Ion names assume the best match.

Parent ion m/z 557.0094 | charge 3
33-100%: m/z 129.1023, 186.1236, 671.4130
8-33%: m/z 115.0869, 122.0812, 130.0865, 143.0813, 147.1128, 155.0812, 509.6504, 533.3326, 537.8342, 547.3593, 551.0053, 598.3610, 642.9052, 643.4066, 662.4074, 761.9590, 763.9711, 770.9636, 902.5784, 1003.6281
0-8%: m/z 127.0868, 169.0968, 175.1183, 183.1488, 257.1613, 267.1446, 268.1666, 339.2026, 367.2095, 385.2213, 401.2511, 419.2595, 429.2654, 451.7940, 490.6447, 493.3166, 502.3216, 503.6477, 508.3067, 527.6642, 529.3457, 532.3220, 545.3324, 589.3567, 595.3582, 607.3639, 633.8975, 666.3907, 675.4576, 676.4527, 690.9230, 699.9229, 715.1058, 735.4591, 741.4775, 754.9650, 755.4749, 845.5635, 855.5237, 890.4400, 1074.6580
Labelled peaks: y1 (147.1128) | y4 (419.2595) | y5 (547.3593) | y6 (675.4576) | y8 (845.5635) | y9 (902.5784) | y9^2+ (451.7940) | y10 (1003.6281) | y10^2+ (502.3216) | y11 (1074.6580) | y11^2+ (537.8342) | y13^2+ (642.9052) | y14^2+ (671.4130) | y15^2+ (735.4591) | y15^3+ (490.6447) | y16^2+ (763.9711) | y16^3+ (509.6504) | y17^3+ (533.3326) | b2 (143.0813) | b5 (385.2213) | b7 (595.3582) | b8 (666.3907) | b17^2+ (761.9590) | y1-18 (129.1023) | y1-17 (130.0865) | y4-18 (401.2511) | y5-18 (529.3457) | y10-18^2+ (493.3166) | y13-18^2+ (633.8975) | y14-18^2+ (662.4074) | y16-18^2+ (754.9650) | b5-18 (367.2095) | a2 (115.0869) | parent-18^3+ (551.0053) | internal-GP-28 (127.0868) | internal-GP (155.0812) | internal-GK (186.1236) | internal-AGK (257.1613) | internal-GPL (268.1666) | internal-GPLA (339.2026) | y13^2+ isotope (643.4066)
Hits:
#1 AAGKGPLATGGIKKSGKK [very strong, 99%]
Error: +1.0 ppm; Intensity explained: 81%; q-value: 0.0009; Source protein: Translation machinery-associated protein 7 (TMA7, Q9Y2S6); Location: 47-64; Species: Homo sapiens

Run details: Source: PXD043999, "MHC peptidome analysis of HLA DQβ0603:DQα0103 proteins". Sample source (organism): Homo sapiens. HLA-DQ peptides eluted from purified protein, C18 cartridge cleanup (0.1% TFA wash, 50% acetonitrile elution), nanoLC C18 60 min gradient, Q Exactive data-dependent CID MS/MS, label free. Sample details: material: EBV-transformed B cell line, HLA-DQ peptidome. No protease was added before measurement. Mass spectrometer: Q Exactive. Fragmentation method: HCD.